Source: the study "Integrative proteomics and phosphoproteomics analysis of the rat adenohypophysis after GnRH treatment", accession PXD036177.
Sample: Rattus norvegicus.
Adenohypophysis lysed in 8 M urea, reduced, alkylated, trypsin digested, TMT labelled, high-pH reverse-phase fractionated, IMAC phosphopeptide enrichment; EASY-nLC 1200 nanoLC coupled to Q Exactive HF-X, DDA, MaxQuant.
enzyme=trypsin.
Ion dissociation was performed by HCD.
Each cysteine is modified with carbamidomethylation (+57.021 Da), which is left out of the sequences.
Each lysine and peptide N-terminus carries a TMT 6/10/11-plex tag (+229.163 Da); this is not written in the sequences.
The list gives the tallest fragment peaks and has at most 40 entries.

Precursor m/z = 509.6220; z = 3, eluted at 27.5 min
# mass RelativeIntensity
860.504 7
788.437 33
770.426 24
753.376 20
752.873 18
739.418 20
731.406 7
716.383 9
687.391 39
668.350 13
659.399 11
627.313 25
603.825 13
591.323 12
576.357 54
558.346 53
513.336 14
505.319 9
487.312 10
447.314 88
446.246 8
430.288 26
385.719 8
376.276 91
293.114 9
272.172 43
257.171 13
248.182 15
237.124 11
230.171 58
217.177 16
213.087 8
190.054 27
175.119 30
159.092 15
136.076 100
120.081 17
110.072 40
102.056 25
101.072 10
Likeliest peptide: SLQETYEAK (very strong)
Modifications: only the fixed ones
Chemical formula: C62[13C]8H113N13[15N]2O22
Calculated monoisotopic mass: 1525.8394 Da
Explained intensity: 61%
Backbone bonds with an ion: 7 of 8
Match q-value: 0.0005
Neutral mass: 1525.844 Da
Termini: one end was not made by the enzyme
Stretches of unproven order: S1-L2
Interpreted peaks: 376.276 (y1), 447.314 (y2), 576.357 (y3), 739.418 (y4), 430.288 (b2), 558.346 (b3), 687.391 (b4), 788.437 (b5), 770.426 (b5-H2O), 659.399 (a4), 293.114 (int. YE), 101.072 (immonium Q), 102.056 (immonium E), 136.076 (immonium Y), 230.171 (cleaved tag)